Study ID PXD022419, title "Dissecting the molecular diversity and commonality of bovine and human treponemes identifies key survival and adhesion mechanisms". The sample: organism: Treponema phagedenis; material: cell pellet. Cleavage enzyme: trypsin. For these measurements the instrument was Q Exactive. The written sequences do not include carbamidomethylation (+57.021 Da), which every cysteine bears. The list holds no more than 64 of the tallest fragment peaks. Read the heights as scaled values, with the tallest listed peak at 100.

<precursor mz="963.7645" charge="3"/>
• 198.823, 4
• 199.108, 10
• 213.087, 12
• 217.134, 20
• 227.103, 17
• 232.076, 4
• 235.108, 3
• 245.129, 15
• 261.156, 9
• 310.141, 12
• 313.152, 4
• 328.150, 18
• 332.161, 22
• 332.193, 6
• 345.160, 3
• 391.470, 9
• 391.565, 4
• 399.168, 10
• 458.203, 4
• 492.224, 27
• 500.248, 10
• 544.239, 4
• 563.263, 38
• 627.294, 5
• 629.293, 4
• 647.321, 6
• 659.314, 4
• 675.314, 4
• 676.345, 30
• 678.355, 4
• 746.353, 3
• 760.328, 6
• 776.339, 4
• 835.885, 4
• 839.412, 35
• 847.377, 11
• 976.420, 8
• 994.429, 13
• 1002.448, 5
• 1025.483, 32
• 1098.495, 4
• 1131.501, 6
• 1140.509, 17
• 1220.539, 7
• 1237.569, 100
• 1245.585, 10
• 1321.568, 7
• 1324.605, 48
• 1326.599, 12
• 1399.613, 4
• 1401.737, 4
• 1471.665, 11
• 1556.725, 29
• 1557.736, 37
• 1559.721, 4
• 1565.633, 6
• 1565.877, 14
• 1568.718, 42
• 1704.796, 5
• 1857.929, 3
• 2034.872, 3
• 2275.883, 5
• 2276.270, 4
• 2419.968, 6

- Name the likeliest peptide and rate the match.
  GMGSQFSVAEPETPFSPDWYLACANK (secure, 99%)

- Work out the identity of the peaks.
  m/z 199.108: int. TP
m/z 213.087: int. PD
m/z 217.134: int. PF-CO
m/z 227.103: int. EP
m/z 232.076: int. AC
m/z 235.108: int. FS
m/z 245.129: int. PF
m/z 261.156: y2
m/z 310.141: int. PET-H2O
m/z 328.150: int. PET
m/z 332.161: int. PFS
m/z 332.193: y3
m/z 345.160: int. LAC
m/z 399.168: int. PDW
m/z 492.224: y4
m/z 544.239: int. PFSPD
m/z 563.263: y5
m/z 659.314: y6-NH3
m/z 675.314: int. PDWYL
m/z 676.345: y6
m/z 746.353: int. PDWYLA
m/z 776.339: b8-H2O
m/z 839.412: y7
m/z 847.377: b9-H2O
m/z 976.420: b10-H2O
m/z 994.429: b10
m/z 1025.483: y8
m/z 1140.509: y9
m/z 1220.539: b12
m/z 1237.569: y10
m/z 1321.568: b13
m/z 1324.605: y11
m/z 1471.665: y12
m/z 1568.718: y13

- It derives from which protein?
  Pyridoxal-phosphate dependent enzyme (FUT82_16045, A0AAE6IVY3, Treponema phagedenis), residues 377 to 402.

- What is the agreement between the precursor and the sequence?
  The deviation from the calculated m/z of 963.7668 is -2.4 ppm.

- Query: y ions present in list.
  y2, y3, y4, y5, y6, y7, y8, y9, y10, y11, y12 and y13.